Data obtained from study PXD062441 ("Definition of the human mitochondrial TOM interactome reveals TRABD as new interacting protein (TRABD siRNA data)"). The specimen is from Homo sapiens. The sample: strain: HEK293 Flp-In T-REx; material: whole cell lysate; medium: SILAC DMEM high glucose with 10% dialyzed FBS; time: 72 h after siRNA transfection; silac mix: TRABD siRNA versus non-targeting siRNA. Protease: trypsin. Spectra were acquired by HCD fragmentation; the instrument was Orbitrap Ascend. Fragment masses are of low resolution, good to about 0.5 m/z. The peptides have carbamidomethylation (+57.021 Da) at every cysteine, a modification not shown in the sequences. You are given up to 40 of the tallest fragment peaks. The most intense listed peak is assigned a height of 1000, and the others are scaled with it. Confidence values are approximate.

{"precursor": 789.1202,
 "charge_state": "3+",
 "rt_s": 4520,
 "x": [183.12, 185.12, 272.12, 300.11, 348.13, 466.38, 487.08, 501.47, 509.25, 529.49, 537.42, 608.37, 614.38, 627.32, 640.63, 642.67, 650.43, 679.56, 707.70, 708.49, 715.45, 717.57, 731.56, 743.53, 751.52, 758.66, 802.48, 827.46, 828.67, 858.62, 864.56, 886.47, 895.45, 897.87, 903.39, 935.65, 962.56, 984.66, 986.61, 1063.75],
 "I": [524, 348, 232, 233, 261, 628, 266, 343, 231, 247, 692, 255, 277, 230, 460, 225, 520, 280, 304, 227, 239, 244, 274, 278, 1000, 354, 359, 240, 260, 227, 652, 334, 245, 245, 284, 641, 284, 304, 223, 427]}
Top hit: ALSFLGFSAPTPIQALTLAPAIR[Label:13C(6)15N(4)], highly likely
Molecular formula: C105[13C]6H179N23[15N]4O29; Theoretical neutral mass: 2364.3445 Da; Precursor mass error: -2.4 ppm; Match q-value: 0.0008; Source protein: ATP-dependent RNA helicase DDX24 (DDX24, Q9GZR7)
Interpreted peaks:
466.38: y(4)
537.42: y(5) +A
650.43: y(6) +L
751.52: y(7) +T
864.56: y(8) +L
935.65: y(9) +A
1063.75: y(10) +Q
272.12: b(3) +ALS
858.62: b(17) 2+
185.12: y(1) or b(2)